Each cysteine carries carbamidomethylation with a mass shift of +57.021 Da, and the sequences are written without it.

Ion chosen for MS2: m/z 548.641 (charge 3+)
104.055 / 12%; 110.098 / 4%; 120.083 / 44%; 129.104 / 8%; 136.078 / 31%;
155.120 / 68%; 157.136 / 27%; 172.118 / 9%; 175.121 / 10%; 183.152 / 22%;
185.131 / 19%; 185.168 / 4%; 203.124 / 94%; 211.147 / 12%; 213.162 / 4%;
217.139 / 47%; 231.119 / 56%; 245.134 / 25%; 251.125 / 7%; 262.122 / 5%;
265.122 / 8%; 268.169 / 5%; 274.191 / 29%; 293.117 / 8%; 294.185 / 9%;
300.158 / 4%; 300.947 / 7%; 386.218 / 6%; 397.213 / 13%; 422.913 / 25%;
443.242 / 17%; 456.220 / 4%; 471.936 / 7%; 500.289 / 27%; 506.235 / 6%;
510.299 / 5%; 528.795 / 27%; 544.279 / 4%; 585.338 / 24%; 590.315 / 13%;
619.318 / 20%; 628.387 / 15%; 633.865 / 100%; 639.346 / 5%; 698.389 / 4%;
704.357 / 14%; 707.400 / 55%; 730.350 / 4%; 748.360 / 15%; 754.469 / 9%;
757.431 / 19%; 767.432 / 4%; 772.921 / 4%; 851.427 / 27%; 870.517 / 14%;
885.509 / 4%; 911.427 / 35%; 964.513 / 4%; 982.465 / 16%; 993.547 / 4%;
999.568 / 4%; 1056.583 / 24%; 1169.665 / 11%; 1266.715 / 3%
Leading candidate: VMFPLGEIEKPEVR
Conf.: 0.99
Mods: none
Elemental formula: C75H122N18O21S
Monoisotopic mass: 1642.8753 Da
Intensity explained: 60%
Cleavages seen: 12 of 13
Taxon: Brochothrix thermosphacta
Fragment annotation: 104.055 = immonium M, 120.083 = immonium F, 175.121 = y1, 183.152 = internal-PL-CO, 203.124 = a2, 211.147 = internal-PL, 231.119 = b2, 245.134 = internal-FP, 268.169 = internal-PLG, 274.191 = y2, 300.158 = internal-LGE, 397.213 = internal-PLGE, 422.913 = y11^3, 471.936 = y12^3, 500.289 = y4, 510.299 = internal-PLGEI, 528.795 = y9^2, 585.338 = y10^2, 628.387 = y5, 633.865 = y11^2, 639.346 = internal-PLGEIE, 698.389 = y12-H2O^2, 707.400 = y12^2, 757.431 = y6, 772.921 = y13^2, 870.517 = y7, 999.568 = y8, 1056.583 = y9, 1169.665 = y10, 1266.715 = y11

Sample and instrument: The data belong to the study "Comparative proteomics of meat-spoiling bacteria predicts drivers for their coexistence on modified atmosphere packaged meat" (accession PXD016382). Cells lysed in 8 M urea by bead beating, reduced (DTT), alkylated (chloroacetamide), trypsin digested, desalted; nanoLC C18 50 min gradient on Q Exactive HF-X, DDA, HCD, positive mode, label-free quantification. Enzyme: trypsin. Acquisition: HCD on Q Exactive HF-X.